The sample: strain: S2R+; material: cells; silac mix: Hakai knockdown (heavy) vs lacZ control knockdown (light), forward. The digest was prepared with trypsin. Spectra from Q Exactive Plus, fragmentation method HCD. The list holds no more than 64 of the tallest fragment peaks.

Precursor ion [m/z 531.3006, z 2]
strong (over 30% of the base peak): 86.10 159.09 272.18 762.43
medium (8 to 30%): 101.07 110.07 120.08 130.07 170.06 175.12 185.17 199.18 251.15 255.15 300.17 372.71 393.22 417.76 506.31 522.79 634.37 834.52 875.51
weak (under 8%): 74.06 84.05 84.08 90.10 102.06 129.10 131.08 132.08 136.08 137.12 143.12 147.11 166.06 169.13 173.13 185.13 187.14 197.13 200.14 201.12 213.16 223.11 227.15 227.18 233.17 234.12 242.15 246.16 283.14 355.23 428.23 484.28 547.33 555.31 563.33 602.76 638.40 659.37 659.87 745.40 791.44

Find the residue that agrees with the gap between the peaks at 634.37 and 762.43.
The two peaks differ by 128.06; this matches glutamine (Q), residue mass 128.06.

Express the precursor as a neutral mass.
Neutral mass = 2 × (m/z − 1.00728) = 1060.587 Da.

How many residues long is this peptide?
8 amino acid residues.

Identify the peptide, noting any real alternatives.
WLQQLFAR
Match confidence: 99%

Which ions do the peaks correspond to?
84.05 → imm. Q-NH3
86.10 → imm. L/I
101.07 → imm. Q
120.08 → imm. F
159.09 → imm. W
175.12 → y1+
242.15 → int LQ
246.16 → y2+
272.18 → a2+
300.17 → b2+
393.22 → y3+
428.23 → b3+
506.31 → y4+
522.79 → precursor-NH3++
634.37 → y5+
745.40 → y6-NH3+
762.43 → y6+
875.51 → y7+

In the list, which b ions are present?
b2 and b3.